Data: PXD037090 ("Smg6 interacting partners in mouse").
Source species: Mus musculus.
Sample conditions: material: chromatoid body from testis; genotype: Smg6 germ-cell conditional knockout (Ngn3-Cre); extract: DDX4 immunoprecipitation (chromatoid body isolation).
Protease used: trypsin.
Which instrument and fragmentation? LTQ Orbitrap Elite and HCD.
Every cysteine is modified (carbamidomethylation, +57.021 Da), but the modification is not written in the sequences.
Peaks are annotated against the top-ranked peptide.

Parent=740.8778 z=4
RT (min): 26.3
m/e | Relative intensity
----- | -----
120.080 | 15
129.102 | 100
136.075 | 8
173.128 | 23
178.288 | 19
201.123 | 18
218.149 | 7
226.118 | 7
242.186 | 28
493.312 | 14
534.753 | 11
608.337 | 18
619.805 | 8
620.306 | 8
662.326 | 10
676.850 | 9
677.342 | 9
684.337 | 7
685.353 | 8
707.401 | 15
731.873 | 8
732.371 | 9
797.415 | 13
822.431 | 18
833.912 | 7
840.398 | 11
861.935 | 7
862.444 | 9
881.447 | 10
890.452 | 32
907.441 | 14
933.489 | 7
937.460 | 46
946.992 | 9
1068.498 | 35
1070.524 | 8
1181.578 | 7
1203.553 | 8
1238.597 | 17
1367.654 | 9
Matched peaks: y2 218.149, y4 493.312, y5 608.337, y6 707.401, y7 822.431, y8 937.460, y9 1068.498, y9 2+ 534.753, y10 1181.578, y11 1238.597, y11 2+ 619.805, y12 1367.654, y22 2+ 1203.553, y23 3+ 840.398, b2 242.186, b13 2+ 676.850, b15 2+ 797.415, b16 2+ 861.935, b17 2+ 890.452, b18 2+ 946.992, y1-H2O 129.102, y2-NH3 201.123, b14-H2O 2+ 731.873, b14-NH3 2+ 732.371, b17-H2O 2+ 881.447, immonium F 120.080, y11 2+ iso1 620.306, b16 2+ iso1 862.444
Peptide: LKTVLSANADHMAQIEGLMDDVDFKAK, 0.99
PTMs: none | Chemical formula: C128H210N34O42S2 | Theoretical neutral mass: 2959.4783 Da | Error: +1.3 ppm | Share of listed intensity explained: 80% | Bond coverage: 14 of 26 | Protein match: Hypoxia up-regulated protein 1 (Hyou1, Q9JKR6) | Residues: 316-342 | Neutral mass: 2959.482 Da